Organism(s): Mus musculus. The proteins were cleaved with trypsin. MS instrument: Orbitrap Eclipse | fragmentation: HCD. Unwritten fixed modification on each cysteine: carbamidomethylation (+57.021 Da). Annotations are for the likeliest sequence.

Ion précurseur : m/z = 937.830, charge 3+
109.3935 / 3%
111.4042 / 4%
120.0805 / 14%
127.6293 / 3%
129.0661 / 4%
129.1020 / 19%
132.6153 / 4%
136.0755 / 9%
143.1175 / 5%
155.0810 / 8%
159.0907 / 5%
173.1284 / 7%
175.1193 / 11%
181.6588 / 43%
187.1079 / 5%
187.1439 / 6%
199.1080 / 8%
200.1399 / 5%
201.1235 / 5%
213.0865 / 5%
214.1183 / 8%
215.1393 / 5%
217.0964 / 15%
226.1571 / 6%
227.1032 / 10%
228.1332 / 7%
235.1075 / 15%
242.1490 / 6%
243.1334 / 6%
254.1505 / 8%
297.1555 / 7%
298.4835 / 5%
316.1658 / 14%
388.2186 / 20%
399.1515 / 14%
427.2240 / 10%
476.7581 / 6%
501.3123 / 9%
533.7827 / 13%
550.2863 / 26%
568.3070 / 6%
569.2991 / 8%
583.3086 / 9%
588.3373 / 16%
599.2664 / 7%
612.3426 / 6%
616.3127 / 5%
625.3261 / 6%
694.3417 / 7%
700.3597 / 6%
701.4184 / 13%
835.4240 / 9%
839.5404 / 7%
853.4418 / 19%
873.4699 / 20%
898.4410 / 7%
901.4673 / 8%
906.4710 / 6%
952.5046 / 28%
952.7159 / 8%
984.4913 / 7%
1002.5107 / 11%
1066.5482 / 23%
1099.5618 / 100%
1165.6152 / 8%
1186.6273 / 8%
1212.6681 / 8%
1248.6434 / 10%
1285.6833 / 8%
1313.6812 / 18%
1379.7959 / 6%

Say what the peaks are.
388.22 is y_4; 501.31 is y_5 +I; 588.34 is y_6 +S; 701.42 is y_7 +I; 873.47 is y_9 +GD; 1002.51 is y_10 +E; 1099.56 is y_11 +P; 550.29 is y_11^2+; 1212.67 is y_12 +L; 1313.68 is y_13 +T; 235.11 is b_2 +FS; 901.47 is b_9; 1186.63 is b_12 +GLD; 1285.68 is b_13 +V; 700.36 is b_14^2+ +N; 129.10 is y_1-H2O; 226.16 is y_2-H2O; 242.15 is y_5-H2O^2+; 984.49 is y_10-H2O; 217.10 is b_2-H2O; 316.17 is b_3-H2O; 569.30 is b_6-H2O; 155.08 is PG internal; 173.13 is VT-CO internal; 187.11 is SV internal; 187.14 is TL-CO internal; 199.11 is PE-CO internal; 201.12 is VT internal; 214.12 is VN internal; 215.14 is TL internal; 227.10 is PE internal; 254.15 is VPG internal; 399.15 is PEGD internal; 568.31 is PGVKGE internal; 599.27 is PEGDIS internal; 120.08 is imm(F)

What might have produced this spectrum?
FSVPGVKGEGLDVNVTLPEGDISISGPK - almost certain